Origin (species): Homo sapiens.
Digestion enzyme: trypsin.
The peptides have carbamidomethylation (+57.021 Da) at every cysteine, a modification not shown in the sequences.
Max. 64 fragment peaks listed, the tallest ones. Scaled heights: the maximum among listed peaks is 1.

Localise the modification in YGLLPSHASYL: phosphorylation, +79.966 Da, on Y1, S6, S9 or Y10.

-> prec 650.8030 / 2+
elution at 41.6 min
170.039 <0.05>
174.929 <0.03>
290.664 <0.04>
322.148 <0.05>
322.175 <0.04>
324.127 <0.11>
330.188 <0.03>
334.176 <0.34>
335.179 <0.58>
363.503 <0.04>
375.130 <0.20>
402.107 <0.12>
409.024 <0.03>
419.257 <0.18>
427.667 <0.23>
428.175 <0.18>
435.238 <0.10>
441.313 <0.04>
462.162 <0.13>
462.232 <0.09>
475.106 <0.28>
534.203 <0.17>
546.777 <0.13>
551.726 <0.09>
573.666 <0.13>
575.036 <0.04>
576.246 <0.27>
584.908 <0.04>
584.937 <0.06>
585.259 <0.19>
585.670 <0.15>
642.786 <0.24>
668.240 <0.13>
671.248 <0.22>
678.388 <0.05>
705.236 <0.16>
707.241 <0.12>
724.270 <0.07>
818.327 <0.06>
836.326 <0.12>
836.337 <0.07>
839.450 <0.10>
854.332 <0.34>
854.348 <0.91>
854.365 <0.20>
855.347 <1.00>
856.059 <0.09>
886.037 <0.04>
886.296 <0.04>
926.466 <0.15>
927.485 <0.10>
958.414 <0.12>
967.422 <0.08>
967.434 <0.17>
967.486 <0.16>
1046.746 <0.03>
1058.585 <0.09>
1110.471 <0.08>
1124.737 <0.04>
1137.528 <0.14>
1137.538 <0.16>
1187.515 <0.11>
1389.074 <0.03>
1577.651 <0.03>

The residue carrying it is Y10: YGLLPSHASY(+79.97)L. Compatible with y2 at 375.130 and b9 at 926.466: Y10. Not compatible: S9. The ion evidence from y2 at 375.130, y3 at 462.162 and b9 at 926.466 matches a modified Y10 and not a modification on S6. Modification at Y10 explains b3 at 334.176, y2 at 375.130 and y7 at 854.348; modification at Y1 does not.

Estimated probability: 99%
Explained peaks:
* 334.176 = b3
* 375.130 = y2
* 402.107 = internal-ASY(+79.97)
* 435.238 = internal-LPSH
* 462.162 = y3
* 576.246 = b10-H2O 2+
* 585.259 = b10 2+
* 836.337 = y7-H2O
* 839.450 = b8
* 854.348 = y7
* 926.466 = b9
* 967.434 = y8
* 1137.538 = y10